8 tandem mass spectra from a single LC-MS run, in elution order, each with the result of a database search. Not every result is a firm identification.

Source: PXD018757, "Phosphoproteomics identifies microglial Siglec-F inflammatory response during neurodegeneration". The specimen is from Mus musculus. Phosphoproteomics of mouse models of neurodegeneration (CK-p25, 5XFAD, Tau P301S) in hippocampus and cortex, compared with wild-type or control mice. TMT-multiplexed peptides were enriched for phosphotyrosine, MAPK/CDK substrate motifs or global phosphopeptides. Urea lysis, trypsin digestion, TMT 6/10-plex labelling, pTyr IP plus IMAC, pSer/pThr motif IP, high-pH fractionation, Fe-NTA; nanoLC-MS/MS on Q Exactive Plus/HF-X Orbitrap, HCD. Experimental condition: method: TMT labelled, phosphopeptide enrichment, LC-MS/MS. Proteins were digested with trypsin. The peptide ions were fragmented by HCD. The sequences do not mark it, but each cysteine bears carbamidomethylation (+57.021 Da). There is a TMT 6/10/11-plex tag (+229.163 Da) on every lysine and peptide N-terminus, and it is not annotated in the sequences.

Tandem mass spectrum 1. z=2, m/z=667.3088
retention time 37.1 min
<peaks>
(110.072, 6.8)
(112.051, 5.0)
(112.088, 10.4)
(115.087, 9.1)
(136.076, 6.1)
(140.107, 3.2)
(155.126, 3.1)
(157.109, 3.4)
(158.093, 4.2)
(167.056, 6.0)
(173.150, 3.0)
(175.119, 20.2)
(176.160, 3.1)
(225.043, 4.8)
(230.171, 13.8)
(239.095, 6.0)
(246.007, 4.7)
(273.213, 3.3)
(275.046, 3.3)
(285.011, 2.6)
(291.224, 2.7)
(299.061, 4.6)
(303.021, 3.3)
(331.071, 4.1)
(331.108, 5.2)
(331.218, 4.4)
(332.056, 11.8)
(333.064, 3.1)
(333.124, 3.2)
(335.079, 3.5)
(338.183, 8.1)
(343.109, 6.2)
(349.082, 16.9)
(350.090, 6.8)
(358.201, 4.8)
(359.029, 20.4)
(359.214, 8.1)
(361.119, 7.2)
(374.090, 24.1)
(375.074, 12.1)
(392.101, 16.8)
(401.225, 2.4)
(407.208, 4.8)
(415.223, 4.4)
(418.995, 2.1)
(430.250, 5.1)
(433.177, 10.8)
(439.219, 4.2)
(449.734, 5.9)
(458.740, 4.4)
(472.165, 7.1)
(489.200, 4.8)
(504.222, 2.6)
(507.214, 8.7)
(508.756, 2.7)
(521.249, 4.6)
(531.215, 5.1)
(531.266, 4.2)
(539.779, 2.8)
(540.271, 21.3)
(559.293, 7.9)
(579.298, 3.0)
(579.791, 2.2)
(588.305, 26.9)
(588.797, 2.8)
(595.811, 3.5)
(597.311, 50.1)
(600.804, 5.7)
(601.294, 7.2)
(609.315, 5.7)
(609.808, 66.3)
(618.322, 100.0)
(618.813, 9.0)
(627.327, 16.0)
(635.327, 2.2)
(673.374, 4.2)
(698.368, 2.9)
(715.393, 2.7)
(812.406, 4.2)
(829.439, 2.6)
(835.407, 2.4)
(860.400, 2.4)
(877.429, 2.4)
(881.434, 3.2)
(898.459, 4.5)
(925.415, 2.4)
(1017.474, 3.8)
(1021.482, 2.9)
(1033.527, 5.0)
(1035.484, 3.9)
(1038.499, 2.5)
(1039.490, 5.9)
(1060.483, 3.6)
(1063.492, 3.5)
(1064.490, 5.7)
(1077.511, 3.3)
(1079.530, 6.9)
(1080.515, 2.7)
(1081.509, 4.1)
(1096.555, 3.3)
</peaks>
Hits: {"EAERNS[Phospho]YR": "99%"}
Calculated mass: 1332.6026 Da; Share of listed intensity explained: 30%; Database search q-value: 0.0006; Taxon: Mus musculus; Order taken from the database: none
Matched peaks: 112.088 -> immonium R-NH3, 136.076 -> immonium Y, 157.109 -> y1-H2O, 158.093 -> y1-NH3, 175.119 -> y1, 230.171 -> cleaved tag, 331.218 -> a1, 338.183 -> y2, 358.201 -> b4^2, 359.214 -> b1, 407.208 -> y3-H3PO4, 415.223 -> b5^2, 430.250 -> b2, 439.219 -> y7-H3PO4^2, 449.734 -> b6-H3PO4^2, 521.249 -> y4-H3PO4, 531.266 -> b7-H3PO4^2, 559.293 -> b3, 618.322 -> prec-H3PO4^2, 698.368 -> b4-NH3, 715.393 -> b4, 812.406 -> b5-NH3, 829.439 -> b5, 877.429 -> y7-H3PO4, 898.459 -> b6-H3PO4

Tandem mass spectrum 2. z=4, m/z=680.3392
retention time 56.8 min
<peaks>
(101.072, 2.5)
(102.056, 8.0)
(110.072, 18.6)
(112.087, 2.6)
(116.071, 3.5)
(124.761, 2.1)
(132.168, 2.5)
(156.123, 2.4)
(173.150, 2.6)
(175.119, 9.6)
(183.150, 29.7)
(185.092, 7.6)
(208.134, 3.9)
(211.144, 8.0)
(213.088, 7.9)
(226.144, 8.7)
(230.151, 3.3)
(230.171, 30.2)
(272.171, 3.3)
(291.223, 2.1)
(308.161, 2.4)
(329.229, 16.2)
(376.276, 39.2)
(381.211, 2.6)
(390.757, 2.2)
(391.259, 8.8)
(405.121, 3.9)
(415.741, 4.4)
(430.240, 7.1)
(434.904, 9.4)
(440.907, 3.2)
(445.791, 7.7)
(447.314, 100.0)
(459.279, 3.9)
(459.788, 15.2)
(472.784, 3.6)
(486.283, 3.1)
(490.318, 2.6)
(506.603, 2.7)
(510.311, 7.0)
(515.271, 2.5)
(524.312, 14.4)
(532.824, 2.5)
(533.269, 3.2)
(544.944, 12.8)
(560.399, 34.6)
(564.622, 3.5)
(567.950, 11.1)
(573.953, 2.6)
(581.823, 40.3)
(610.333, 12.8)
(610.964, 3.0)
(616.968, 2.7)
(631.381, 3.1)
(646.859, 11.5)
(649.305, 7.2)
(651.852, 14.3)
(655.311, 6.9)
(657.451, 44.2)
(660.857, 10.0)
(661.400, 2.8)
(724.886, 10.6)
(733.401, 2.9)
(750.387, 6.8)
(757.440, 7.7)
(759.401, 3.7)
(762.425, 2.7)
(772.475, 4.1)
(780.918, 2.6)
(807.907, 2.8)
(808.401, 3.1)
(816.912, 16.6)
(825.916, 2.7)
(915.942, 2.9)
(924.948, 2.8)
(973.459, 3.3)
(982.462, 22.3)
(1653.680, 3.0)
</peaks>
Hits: {"GHKHEDGTQS[Phospho]DSEDPLAK": "90%", "GHKHEDGTQSDS[Phospho]EDPLAK": "5%"}
The peaks do not settle the modification site.
Calculated mass: 2717.3266 Da; Share of listed intensity explained: 70%; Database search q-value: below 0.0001; Taxon: Mus musculus; Order taken from the database: G1-K3, S10-E13
Matched peaks, assuming the first: 101.072 -> immonium Q, 102.056 -> immonium E, 110.072 -> immonium H, 183.150 -> internal-PL-CO, 185.092 -> internal-DP-CO, 211.144 -> internal-PL, 213.088 -> internal-DP, 230.171 -> cleaved tag, 329.229 -> y4^2, 376.276 -> y1, 391.259 -> b3^2, 440.907 -> b8^3, 447.314 -> y2, 459.788 -> b4^2, 524.312 -> b5^2, 560.399 -> y3, 581.823 -> b6^2, 610.333 -> b7^2, 651.852 -> b8-H2O^2, 657.451 -> y4, 660.857 -> b8^2, 724.886 -> b9^2, 759.401 -> b10-H3PO4^2, 772.475 -> y5, 816.912 -> b11-H3PO4^2, 924.948 -> b13-H3PO4^2, 982.462 -> b14-H3PO4^2

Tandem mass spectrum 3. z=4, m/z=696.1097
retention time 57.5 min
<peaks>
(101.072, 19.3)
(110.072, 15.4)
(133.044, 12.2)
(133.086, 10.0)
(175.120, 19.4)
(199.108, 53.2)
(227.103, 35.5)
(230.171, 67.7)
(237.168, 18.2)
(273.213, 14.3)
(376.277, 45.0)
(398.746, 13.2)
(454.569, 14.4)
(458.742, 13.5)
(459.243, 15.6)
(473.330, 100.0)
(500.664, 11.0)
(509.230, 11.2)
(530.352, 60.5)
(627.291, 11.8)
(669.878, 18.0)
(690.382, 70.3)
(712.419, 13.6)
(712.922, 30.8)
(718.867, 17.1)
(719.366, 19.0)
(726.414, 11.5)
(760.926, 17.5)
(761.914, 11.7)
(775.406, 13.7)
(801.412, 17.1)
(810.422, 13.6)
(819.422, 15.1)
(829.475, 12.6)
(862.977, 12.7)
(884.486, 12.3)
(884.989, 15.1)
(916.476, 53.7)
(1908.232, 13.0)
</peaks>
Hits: {"SRRPSVT[Phospho]QGTGLSTQPECGPK": "30%", "SRRPS[Phospho]VTQGTGLSTQPECGPK": "25%", "SRRPSVTQGT[Phospho]GLSTQPECGPK": "25%", "S[Phospho]RRPSVTQGTGLSTQPECGPK": "10%"}
The peaks do not settle the modification site.
Taxon: Mus musculus
Matched peaks, assuming the first: 101.072 -> immonium Q, 133.044 -> immonium C(cam), 199.108 -> internal-PE-CO, 227.103 -> internal-PE, 230.171 -> cleaved tag, 237.168 -> y2^2, 376.277 -> y1, 458.742 -> y6^2, 459.243 -> y6^2 13C, 473.330 -> y2, 530.352 -> y3, 669.878 -> b11-H3PO4^2, 690.382 -> y4, 718.867 -> b11^2, 719.366 -> b11^2 13C, 726.414 -> b12-H3PO4^2, 775.406 -> b12^2, 801.412 -> y5-H2O, 819.422 -> y5, 884.486 -> b15-H3PO4^2, 884.989 -> b15-H3PO4^2 13C, 916.476 -> y6

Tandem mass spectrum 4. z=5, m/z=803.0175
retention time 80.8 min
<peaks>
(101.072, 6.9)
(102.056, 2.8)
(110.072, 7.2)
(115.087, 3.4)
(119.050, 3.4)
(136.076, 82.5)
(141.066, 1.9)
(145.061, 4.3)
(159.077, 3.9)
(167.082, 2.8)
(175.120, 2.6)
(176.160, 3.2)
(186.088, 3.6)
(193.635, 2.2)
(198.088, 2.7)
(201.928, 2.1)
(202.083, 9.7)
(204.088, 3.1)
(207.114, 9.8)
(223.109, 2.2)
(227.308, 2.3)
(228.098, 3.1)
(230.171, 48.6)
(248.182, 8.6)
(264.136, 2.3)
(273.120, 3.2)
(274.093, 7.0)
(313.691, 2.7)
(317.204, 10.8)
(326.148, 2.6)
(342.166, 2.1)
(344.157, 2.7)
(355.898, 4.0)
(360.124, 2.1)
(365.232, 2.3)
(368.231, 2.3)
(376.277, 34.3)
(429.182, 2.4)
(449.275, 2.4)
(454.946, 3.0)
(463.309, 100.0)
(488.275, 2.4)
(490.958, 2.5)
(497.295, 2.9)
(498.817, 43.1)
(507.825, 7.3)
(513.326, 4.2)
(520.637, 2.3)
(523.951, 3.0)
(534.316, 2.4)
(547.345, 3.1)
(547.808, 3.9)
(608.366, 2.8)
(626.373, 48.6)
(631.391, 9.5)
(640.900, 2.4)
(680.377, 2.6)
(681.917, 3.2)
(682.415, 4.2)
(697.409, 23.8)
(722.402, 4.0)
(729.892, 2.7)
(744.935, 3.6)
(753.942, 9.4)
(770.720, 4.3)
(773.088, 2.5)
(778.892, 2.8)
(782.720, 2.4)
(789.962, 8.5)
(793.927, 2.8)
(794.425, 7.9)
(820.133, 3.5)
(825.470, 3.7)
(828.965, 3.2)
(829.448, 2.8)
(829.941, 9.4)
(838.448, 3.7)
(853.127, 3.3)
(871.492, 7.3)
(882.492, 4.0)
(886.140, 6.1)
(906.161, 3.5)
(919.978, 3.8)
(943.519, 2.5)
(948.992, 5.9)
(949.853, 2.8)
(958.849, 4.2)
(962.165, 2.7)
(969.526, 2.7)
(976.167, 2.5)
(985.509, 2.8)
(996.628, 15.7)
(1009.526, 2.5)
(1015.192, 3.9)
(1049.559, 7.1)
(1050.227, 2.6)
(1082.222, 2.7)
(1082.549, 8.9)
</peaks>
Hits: {"SPVGKS[Phospho]PPATGSAYGSSQKEESAASGGAAYSK": "99%"}
Calculated mass: 4010.0445 Da; Share of listed intensity explained: 69%; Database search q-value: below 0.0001; Taxon: Mus musculus; Order taken from the database: P2-V3, G4-S6, P7-A9, T10-A13, G15-A24, G27-A28
Matched peaks: 101.072 -> immonium Q, 102.056 -> immonium E, 136.076 -> immonium Y, 141.066 -> internal-TG-H2O, 145.061 -> internal-GS, 159.077 -> internal-TG, 186.088 -> internal-GGA, 202.083 -> internal-SGG, 230.171 -> cleaved tag, 273.120 -> internal-ASGG, 313.691 -> y3^2, 317.204 -> b1, 376.277 -> y1, 463.309 -> y2, 498.817 -> b6-H3PO4^2, 513.326 -> b3, 547.345 -> b7-H3PO4^2, 547.808 -> b6^2, 608.366 -> y3-H2O, 626.373 -> y3, 631.391 -> b9-H3PO4^2, 680.377 -> b9^2, 681.917 -> b10-H3PO4^2, 682.415 -> b10-H3PO4^2 13C, 697.409 -> y4, 753.942 -> b12-H3PO4^2, 793.927 -> b12-H2O^2, 825.470 -> y6, 829.448 -> b13-H2O^2, 829.941 -> b13-NH3^2, 838.448 -> b13^2, 882.492 -> y7, 919.978 -> b14^2, 969.526 -> y8, 996.628 -> b6-H3PO4

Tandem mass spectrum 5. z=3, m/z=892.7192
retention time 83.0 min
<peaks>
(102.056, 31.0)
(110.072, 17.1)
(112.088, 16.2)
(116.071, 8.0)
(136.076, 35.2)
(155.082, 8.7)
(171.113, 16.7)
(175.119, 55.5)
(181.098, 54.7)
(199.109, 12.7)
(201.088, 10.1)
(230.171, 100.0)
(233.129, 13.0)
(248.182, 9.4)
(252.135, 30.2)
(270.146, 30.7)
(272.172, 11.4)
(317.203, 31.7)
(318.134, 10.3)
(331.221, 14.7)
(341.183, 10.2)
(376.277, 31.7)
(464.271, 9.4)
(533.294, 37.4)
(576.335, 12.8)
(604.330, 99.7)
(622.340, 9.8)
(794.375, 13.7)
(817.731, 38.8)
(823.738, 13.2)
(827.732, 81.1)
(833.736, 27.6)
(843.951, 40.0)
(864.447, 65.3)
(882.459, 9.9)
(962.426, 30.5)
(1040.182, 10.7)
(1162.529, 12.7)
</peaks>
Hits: {"SFS[Phospho]APYPTAAAGAETCS[Phospho]SAERR": "25%", "SFS[Phospho]APYPTAAAGAETCSS[Phospho]AERR": "25%", "SFS[Phospho]APYPTAAAGAET[Phospho]CSSAERR": "15%", "SFS[Phospho]APYPT[Phospho]AAAGAETCSSAERR": "15%"}
The peaks do not settle the modification site.
Matched peaks, assuming the first: 102.056 -> immonium E, 112.088 -> immonium R-NH3, 136.076 -> immonium Y, 175.119 -> y1, 230.171 -> cleaved tag, 252.135 -> internal-PTA-H2O, 270.146 -> internal-PTA, 317.203 -> b1, 331.221 -> y2, 341.183 -> internal-PTAA, 464.271 -> b2, 533.294 -> b3-H3PO4, 604.330 -> b4-H3PO4, 864.447 -> b6-H3PO4, 962.426 -> b6

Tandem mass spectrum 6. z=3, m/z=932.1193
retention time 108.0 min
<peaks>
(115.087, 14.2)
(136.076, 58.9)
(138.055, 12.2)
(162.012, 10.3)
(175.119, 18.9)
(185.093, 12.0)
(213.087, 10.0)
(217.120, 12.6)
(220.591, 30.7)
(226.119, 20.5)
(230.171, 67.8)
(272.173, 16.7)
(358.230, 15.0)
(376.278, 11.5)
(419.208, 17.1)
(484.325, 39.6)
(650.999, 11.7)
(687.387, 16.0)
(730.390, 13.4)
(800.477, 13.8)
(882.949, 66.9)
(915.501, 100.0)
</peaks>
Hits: {"LQESIDPAGEETISPTS[Phospho]PTLM[Oxidation]PR": "50%", "LQESIDPAGEETIS[Phospho]PTSPTLM[Oxidation]PR": "25%", "LQESIDPAGEETISPT[Phospho]SPTLM[Oxidation]PR": "10%"}
The peaks do not settle the modification site.
Taxon: Mus musculus
Matched peaks, assuming the first: 175.119 -> y1, 226.119 -> internal-PAG, 230.171 -> cleaved tag, 272.173 -> y2, 419.208 -> y3, 687.387 -> b4, 730.390 -> y6, 800.477 -> b5, 915.501 -> b6

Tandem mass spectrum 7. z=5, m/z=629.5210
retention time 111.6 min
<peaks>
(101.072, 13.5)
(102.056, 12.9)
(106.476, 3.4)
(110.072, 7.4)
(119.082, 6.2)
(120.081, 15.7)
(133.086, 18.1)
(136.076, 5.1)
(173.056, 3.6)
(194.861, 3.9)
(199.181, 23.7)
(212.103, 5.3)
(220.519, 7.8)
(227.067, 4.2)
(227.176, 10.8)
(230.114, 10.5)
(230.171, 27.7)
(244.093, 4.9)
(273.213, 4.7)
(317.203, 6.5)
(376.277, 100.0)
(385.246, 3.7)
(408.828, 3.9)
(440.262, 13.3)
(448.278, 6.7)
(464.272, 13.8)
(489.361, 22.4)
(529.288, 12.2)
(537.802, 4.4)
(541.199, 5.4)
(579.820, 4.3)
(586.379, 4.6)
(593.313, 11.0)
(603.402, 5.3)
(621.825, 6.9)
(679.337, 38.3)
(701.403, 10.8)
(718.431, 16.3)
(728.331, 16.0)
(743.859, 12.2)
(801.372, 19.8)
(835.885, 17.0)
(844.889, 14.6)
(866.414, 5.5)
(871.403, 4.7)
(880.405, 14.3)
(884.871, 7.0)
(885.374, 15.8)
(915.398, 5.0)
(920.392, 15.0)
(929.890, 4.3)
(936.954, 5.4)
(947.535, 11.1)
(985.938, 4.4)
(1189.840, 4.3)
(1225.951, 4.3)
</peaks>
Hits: {"SFPSRS[Phospho]PSQGDEDSALILTQDNLK": "70%", "SFPSRSPS[Phospho]QGDEDSALILTQDNLK": "20%"}
The peaks do not settle the modification site.
Taxon: Mus musculus
Matched peaks, assuming the first: 101.072 -> immonium Q, 102.056 -> immonium E, 120.081 -> immonium F, 173.056 -> internal-GD, 199.181 -> internal-LI-CO, 212.103 -> internal-TQ-H2O, 227.176 -> internal-LI, 230.114 -> internal-TQ, 230.171 -> cleaved tag, 244.093 -> internal-QD, 317.203 -> b1, 376.277 -> y1, 385.246 -> internal-SALI, 464.272 -> b2, 489.361 -> y2, 529.288 -> b8-H3PO4^2, 586.379 -> y3-NH3, 593.313 -> b9-H3PO4^2, 603.402 -> y3, 621.825 -> b10-H3PO4^2, 679.337 -> b11-H3PO4^2, 701.403 -> y4-NH3, 718.431 -> y4, 728.331 -> b11^2, 743.859 -> b12-H3PO4^2, 801.372 -> b13-H3PO4^2, 844.889 -> b14-H3PO4^2, 880.405 -> b15-H3PO4^2, 884.871 -> b14-H2O^2, 885.374 -> b14-NH3^2, 920.392 -> b15-H2O^2, 936.954 -> b16-H3PO4^2, 947.535 -> y6, 985.938 -> b16^2

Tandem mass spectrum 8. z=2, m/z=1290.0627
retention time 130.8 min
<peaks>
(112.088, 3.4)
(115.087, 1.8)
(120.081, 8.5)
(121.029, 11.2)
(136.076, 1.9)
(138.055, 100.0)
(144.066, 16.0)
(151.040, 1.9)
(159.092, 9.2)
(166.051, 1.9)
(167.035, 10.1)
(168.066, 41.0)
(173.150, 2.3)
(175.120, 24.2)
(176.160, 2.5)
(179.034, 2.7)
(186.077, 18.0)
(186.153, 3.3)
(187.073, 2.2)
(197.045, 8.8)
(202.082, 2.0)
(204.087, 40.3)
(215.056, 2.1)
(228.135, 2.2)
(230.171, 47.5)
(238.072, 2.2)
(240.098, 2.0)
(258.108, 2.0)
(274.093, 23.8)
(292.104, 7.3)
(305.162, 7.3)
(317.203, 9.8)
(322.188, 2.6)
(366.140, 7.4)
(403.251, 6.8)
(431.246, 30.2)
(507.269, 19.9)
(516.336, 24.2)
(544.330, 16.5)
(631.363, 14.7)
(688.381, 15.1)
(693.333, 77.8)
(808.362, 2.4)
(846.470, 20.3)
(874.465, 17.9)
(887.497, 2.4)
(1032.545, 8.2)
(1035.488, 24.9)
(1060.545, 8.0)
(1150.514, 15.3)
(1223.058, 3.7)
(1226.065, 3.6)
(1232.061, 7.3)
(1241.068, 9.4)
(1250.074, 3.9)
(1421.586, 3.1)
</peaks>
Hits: {"SNISGWWSS[Phospho]DDNLDGEGGAFR": "50%", "SNISGWWS[Phospho]SDDNLDGEGGAFR": "50%"}
The peaks do not settle the modification site.
Taxon: Mus musculus
Matched peaks, assuming the first: 112.088 -> immonium R-NH3, 120.081 -> immonium F, 159.092 -> immonium W, 175.120 -> y1, 187.073 -> internal-GE, 228.135 -> internal-NI, 230.171 -> cleaved tag, 305.162 -> y2-NH3, 317.203 -> b1, 322.188 -> y2, 403.251 -> a2, 431.246 -> b2, 507.269 -> y5, 516.336 -> a3, 544.330 -> b3, 631.363 -> b4, 688.381 -> b5, 693.333 -> y7, 808.362 -> y8, 846.470 -> a6, 874.465 -> b6, 1032.545 -> a7, 1035.488 -> y10, 1060.545 -> b7, 1150.514 -> y11, 1241.068 -> prec-H3PO4^2, 1421.586 -> y14-H3PO4